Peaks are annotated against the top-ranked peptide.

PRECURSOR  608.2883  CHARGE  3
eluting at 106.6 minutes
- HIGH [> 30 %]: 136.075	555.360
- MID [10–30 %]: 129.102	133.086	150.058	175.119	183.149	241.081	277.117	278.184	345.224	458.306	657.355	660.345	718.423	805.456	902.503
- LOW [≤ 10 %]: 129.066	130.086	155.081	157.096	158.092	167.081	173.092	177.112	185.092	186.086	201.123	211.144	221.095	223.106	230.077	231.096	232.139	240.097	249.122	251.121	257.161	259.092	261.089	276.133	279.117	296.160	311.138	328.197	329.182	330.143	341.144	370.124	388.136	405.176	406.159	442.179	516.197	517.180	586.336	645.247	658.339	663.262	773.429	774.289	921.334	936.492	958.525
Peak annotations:
  175.119 y1
  232.139 y2
  345.224 y3
  458.306 y4
  555.360 y5
  278.184 y5^2+
  718.423 y6
  805.456 y7
  902.503 y8
  129.066 b2
  276.133 b3
  405.176 b4
  663.262 b6
  921.334 b8
  158.092 y1-NH3
  328.197 y3-NH3
  645.247 b6-H2O
  774.289 b7-H2O
  157.096 internal-PS-CO
  167.081 internal-PS-H2O
  183.149 internal-PI-CO
  185.092 internal-PS
  211.144 internal-PI
  231.096 internal-EE-CO
  241.081 internal-EE-H2O
  249.122 internal-FE-CO
  259.092 internal-EE
  277.117 internal-FE
  370.124 internal-EEE-H2O
  388.136 internal-EEE
  406.159 internal-FEE
  517.180 internal-EEEE
  136.075 imm(Y)
Suggested sequence: GAFEEEEEPSYPILGR
Probability correct: 0.99
Other candidates: -
Elemental formula: C81H119N19O29
Error: +0.5 ppm
Bond coverage: 12 of 15
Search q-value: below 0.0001
Source protein: Supervillin (Svil, Q8K4L3)
Taxon: Mus musculus

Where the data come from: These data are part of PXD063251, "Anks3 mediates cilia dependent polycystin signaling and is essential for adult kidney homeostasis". Sample source (organism): Mus musculus. Peptides were generated by digestion with trypsin. Run on Q Exactive Plus.